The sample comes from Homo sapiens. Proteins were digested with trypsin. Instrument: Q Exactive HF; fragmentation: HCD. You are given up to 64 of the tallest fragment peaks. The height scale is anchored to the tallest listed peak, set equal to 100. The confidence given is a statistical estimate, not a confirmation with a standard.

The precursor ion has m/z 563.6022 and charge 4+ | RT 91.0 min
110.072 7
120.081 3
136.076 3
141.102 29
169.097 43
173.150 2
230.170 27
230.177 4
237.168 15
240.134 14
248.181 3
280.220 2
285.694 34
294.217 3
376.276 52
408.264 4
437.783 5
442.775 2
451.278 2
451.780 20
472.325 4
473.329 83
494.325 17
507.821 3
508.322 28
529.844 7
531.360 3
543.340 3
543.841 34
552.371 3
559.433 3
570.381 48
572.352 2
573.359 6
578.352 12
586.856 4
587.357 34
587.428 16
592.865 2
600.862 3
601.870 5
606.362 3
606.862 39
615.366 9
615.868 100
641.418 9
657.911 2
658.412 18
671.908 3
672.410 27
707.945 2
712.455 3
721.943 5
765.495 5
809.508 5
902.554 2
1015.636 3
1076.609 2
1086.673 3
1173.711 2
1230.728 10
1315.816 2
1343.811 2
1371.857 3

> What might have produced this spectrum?
[+229.1629]-K[+229.1629]PMSLASGLVPAAPPK[+229.1629] (very strong, 99%)

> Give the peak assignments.
141.102 is internal PA-CO, 169.097 is internal PA, 230.170 is whole tag, 237.168 is y2(2+), 240.134 is internal PAA, 285.694 is y3(2+), 294.217 is b1(2+), 376.276 is y1, 408.264 is b3(2+), 442.775 is b4-H2O(2+), 451.780 is b4(2+), 473.329 is y2, 508.322 is b5(2+), 543.841 is b6(2+), 552.371 is y3-H2O, 559.433 is a1, 570.381 is y3, 578.352 is b7-H2O(2+), 587.357 is b7(2+), 587.428 is b1, 606.862 is b8-H2O(2+), 615.868 is b8(2+), 641.418 is y4, 672.410 is b9(2+), 712.455 is y5, 721.943 is b10(2+), 809.508 is y6, 902.554 is b4, 1015.636 is b5, 1086.673 is b6, 1173.711 is b7, 1230.728 is b8, 1315.816 is a9, 1343.811 is b9

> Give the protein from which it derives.
Microtubule-associated protein 4 (MAP4, P27816), residues 739 to 754.

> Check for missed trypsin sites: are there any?
No missed cleavages.